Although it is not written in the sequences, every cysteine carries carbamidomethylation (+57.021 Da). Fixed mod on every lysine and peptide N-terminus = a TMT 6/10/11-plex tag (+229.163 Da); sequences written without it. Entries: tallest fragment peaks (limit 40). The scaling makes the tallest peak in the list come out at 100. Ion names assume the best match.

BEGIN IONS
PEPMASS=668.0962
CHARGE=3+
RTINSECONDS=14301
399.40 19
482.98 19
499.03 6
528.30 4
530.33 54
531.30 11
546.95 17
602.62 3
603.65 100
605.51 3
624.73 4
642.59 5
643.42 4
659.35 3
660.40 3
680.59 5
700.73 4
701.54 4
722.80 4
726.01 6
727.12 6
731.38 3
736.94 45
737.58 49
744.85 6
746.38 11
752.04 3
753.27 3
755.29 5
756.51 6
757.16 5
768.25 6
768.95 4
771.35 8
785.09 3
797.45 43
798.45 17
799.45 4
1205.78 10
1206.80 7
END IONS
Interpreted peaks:
603.65  b9(2+)
530.33  y3
736.94  b12(2+)
797.45  y6
399.40  y6(2+)
482.98  b7(2+)
546.95  b8(2+)
798.45  y6 M+1
531.30  y3 M+1
1205.78  b9
1206.80  b9 M+1
528.30  b3
Interpretation: NAIPILLQIPGLPGK, 90%
Mods: only the fixed ones | Molecular formula: C89[13C]8H166N20[15N]2O22 | Monoisotopic mass: 2001.2756 Da | Mass error: -4.4 ppm | Share of listed intensity explained: 66% | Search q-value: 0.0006 | Precursor neutral mass: 2001.267 Da | Peptide ends: one end was not made by the enzyme

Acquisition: Origin (species): Rattus norvegicus. Sample conditions: strain: Han Wistar (RjHan:WI); time: 12 weeks on diet; diet: CDAA and CSAA animals mixed in one TMT plex. enzyme=trypsin. Measured on Orbitrap Fusion Lumos (CID). Fragment masses are of low resolution, good to about 0.5 m/z.